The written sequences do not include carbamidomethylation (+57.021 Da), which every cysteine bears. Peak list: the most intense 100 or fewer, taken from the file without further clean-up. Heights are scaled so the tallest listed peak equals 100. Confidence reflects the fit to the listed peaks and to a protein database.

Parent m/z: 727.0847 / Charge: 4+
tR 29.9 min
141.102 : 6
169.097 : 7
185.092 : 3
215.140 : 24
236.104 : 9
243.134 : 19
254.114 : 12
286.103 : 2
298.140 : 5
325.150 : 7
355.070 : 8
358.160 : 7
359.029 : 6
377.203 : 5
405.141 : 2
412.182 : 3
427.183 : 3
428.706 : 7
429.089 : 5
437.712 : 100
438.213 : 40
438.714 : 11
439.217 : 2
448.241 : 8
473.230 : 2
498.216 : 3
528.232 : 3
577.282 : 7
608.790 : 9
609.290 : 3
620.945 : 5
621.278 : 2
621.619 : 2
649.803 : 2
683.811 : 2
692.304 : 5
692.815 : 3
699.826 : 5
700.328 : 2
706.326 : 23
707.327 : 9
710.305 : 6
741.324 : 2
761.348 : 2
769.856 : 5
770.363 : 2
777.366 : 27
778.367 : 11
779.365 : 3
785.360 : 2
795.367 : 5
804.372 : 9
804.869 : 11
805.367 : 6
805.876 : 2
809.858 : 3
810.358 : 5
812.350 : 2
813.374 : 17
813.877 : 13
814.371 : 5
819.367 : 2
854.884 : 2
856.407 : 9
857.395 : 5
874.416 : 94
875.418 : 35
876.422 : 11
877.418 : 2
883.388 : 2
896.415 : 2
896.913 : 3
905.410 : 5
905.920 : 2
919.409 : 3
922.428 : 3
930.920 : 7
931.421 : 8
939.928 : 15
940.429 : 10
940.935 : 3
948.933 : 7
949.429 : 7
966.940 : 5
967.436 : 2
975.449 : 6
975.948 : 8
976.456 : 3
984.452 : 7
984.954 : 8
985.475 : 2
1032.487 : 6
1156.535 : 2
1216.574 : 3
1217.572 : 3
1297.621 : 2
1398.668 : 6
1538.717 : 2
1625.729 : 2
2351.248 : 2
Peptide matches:
1. LEDSTITGSHQQM[+15.9949]SASPSSAPAEEATEK (strong)
Error: +5.7 ppm
Precursor neutral mass: 2904.310 Da
Order taken from the database: L1-E2, S4-S16, P17-S18, T26-K28
Fragment matches: y8++ = 437.712, y8 = 874.416, y8++ isotope = 438.213, y8 isotope = 875.418, y7 = 777.366, a2 = 215.140, y6 = 706.326, b2 = 243.134, y8++ 2nd isotope = 438.714, y7 isotope = 778.367, y8 2nd isotope = 876.422, y12++ = 608.790, y6 isotope = 707.327, y8-H2O = 856.407, y4 = 448.241, y5 = 577.282, y8-H2O++ = 428.706, internal-AP = 169.097, b3 = 358.160, y10 = 1032.487, internal-AP-CO = 141.102, internal-PAE = 298.140, y8-NH3 = 857.395, y3 = 377.203, y7 2nd isotope = 779.365, b5-H2O = 528.232, internal-SP = 185.092, internal-PAEEA = 498.216, y12++ isotope = 609.290, y12 isotope = 1217.572, b4-H2O = 427.183, y12 = 1216.574, y9++ = 473.230, y8++ 3rd isotope = 439.217, y8 3rd isotope = 877.418, b15-CH4SO = 1538.717

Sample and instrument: The sample comes from Homo sapiens. Which fragmentation method? HCD.